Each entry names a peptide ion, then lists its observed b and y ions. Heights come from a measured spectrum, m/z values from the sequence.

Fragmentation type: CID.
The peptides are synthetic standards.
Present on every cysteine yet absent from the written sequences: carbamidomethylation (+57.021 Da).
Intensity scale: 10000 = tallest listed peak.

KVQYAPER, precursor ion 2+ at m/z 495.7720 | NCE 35
175.1190(1100) (y1)|228.1707(1100) (b2)|304.1616(200) (y2)|
318.1610(100) (y5 2+)|356.2292(600) (b3)|382.1903(800) (y6 2+)|
401.2143(2800) (y3)|408.7162(300) (b7 2+)|431.7245(800) (y7 2+)|
472.2514(3201) (y4)|519.2925(1100) (b4)|590.3297(1400) (b5)|
635.3148(5698) (y5)|687.3824(300) (b6)|763.3734(10000) (y6)|
816.4250(1600) (b7)|862.4418(6899) (y7)

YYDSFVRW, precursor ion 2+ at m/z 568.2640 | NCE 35
205.0972(600) (y1)|327.1339(2500) (b2)|361.1983(2300) (y2)|
442.1609(1801) (b3)|460.2667(2400) (y3)|466.2191(500) (b7 2+)|
486.7323(200) (y7 2+)|529.1929(1000) (b4)|607.3351(1400) (y4)|
676.2613(1000) (b5)|694.3671(2300) (y5)|775.3297(900) (b6)|
809.3940(10000) (y6)|931.4308(2700) (b7)|972.4574(600) (y7)

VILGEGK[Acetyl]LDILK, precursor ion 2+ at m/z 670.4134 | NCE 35
213.1598(700) (b2)|260.1969(400) (y2)|326.2438(600) (b3)|
373.2809(400) (y3)|383.2653(200) (b4)|484.2766(400) (b9 2+)|
488.3079(1400) (y4)|507.7951(100) (y9 2+)|512.3079(700) (b5)|
564.3372(10000) (y10 2+)|569.3293(200) (b6)|601.3920(1000) (y5)|
620.8792(500) (y11 2+)|739.4349(600) (b7)|771.4975(500) (y6)|
828.5189(3000) (y7)|852.5189(1000) (b8)|957.5615(1000) (y8)|
967.5459(600) (b9)|1014.5830(4700) (y9)|1080.6299(800) (b10)|
1127.6670(3799) (y10)|1193.7140(1000) (b11)

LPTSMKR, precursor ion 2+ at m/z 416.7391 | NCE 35
175.1190(1801) (y1)|211.1441(500) (b2)|261.1469(300) (y4 2+)|
303.2139(2000) (y2)|312.1918(1700) (b3)|329.6833(200) (b6 2+)|
360.1971(10000) (y6 2+)|399.2238(7202) (b4)|434.2544(900) (y3)|
521.2864(800) (y4)|530.2643(200) (b5)|622.3341(2400) (y5)|
658.3593(500) (b6)|719.3868(700) (y6)

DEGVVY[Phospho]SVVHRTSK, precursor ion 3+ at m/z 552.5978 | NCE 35
245.0768(1000) (b2)|246.1505(100) (y4 2+)|302.0983(700) (b3)|
401.1667(700) (b4)|500.2351(100) (b5)|578.7792(800) (y9 2+)|
628.3525(6602) (y5)|677.8476(500) (y11 2+)|706.3583(10000) (y12 2+)

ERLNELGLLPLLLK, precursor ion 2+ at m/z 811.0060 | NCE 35
260.1969(600) (y2)|373.2809(800) (y3)|463.2587(200) (b8 2+)|
486.3650(200) (y4)|513.2780(300) (b4)|519.8007(400) (b9 2+)|
568.3271(1100) (b10 2+)|583.4178(4399) (y5)|624.8691(1600) (b11 2+)|
642.3206(1100) (b5)|681.4112(1100) (b12 2+)|696.5018(1100) (y6)|
737.9532(300) (b13 2+)|746.4847(3799) (y13 2+)|755.4046(600) (b6)|
866.6074(800) (y8)|925.5101(2400) (b8)|979.6914(1200) (y9)|
1038.5942(10000) (b9)|1108.7340(200) (y10)|1135.6470(300) (b10)|
1222.7770(100) (y11)|1248.7311(3201) (b11)|1335.8610(600) (y12)|
1361.8151(3799) (b12)|1474.8992(2700) (b13)

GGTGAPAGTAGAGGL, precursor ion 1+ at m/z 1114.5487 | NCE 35
445.2405(100) (y6)|546.2882(300) (y7)|603.3097(1100) (y8)|
670.3155(500) (b9)|741.3526(500) (b10)|771.3995(10000) (y10)|
798.3741(200) (b11)|842.4366(700) (y11)|869.4112(1000) (b12)|
899.4581(700) (y12)|926.4326(500) (b13)|983.4541(500) (b14)|
1000.5058(400) (y13)

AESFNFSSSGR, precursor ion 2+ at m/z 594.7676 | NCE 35
175.1190(100) (y1)|201.0870(1899) (b2)|232.1404(500) (y2)|
288.1190(1000) (b3)|319.1725(1600) (y3)|320.6561(100) (y6 2+)|
377.6776(100) (y7 2+)|406.2045(3301) (y4)|435.1874(500) (b4)|
451.2118(300) (y8 2+)|493.2365(9702) (y5)|494.7278(4600) (y9 2+)|
549.2303(1801) (b5)|559.2491(600) (y10 2+)|640.3049(5000) (y6)|
696.2988(2300) (b6)|754.3478(6099) (y7)|783.3308(1000) (b7)|
870.3629(500) (b8)|901.4163(2600) (y8)|957.3948(400) (b9)|
988.4483(10000) (y9)|1014.4163(300) (b10)

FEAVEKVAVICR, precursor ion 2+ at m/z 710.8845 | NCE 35
277.1183(2400) (b2)|335.1496(900) (y2)|348.1554(3501) (b3)|
352.6843(100) (b6 2+)|402.2185(300) (b7 2+)|423.2549(700) (y7 2+)|
447.2238(900) (b4)|448.2337(2800) (y3)|487.7762(400) (y8 2+)|
537.3104(900) (y9 2+)|543.8134(100) (b10 2+)|547.3021(3501) (y4)|
572.8290(7598) (y10 2+)|576.2664(1500) (b5)|618.3392(10000) (y5)|
623.8287(100) (b11 2+)|637.3503(1300) (y11 2+)|704.3614(200) (b6)|
717.4076(5801) (y6)|803.4298(3301) (b7)|845.5026(5898) (y7)|
874.4669(1400) (b8)|973.5353(1300) (b9)|974.5452(7300) (y8)|
1073.6135(1000) (y9)|1086.6194(700) (b10)|1144.6506(1200) (y10)|
1246.6500(500) (b11)|1273.6932(200) (y11)

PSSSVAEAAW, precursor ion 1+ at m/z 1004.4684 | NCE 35
458.2245(700) (b5)|529.2617(1300) (b6)|547.2511(300) (y5)|
646.3195(100) (y6)|658.3043(2300) (b7)|729.3414(4700) (b8)|
800.3785(10000) (b9)

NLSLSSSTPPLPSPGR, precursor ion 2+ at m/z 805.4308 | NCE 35
329.1932(700) (y3)|410.7374(400) (y8 2+)|416.2252(100) (y4)|
513.2780(5400) (y5)|515.2824(300) (b5)|602.3144(200) (b6)|
689.3464(300) (b7)|691.8674(900) (y14 2+)|723.4148(300) (y7)|
748.4094(300) (y15 2+)|790.3941(2200) (b8)|820.4676(10000) (y8)|
921.5153(1400) (y9)|1008.5472(800) (y10)|1095.5793(800) (y11)|
1097.5837(3000) (b11)|1182.6113(1300) (y12)|1194.6365(100) (b12)|
1281.6685(800) (b13)|1295.6954(300) (y13)|1382.7274(300) (y14)